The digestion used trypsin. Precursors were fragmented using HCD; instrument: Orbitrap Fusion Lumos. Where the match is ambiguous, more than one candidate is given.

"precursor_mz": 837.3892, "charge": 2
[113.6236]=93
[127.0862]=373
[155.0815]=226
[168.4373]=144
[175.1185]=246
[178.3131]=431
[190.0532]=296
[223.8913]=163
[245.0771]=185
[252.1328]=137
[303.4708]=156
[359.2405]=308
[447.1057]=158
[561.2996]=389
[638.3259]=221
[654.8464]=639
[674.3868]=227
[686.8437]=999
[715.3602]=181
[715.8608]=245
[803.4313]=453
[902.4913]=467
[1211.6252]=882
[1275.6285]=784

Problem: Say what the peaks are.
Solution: 175.1185 [y1], 359.2405 [y3], 561.2996 [y5], 674.3868 [y6], 803.4313 [y7], 902.4913 [y8], 1275.6285 [y11], 638.3259 [y11++], 686.8437 [y12++], 715.3602 [y13++], 245.0771 [b2], 1211.6252 [y11-CH4SO], 654.8464 [y12-CH4SO++], 127.0862 [internal GP-CO], 155.0815 [internal GP], 252.1328 [internal GPP], 715.8608 [y13++ isotope]

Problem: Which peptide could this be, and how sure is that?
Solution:
#1 DEGPPEM(ox)VEISDAIR (0.99)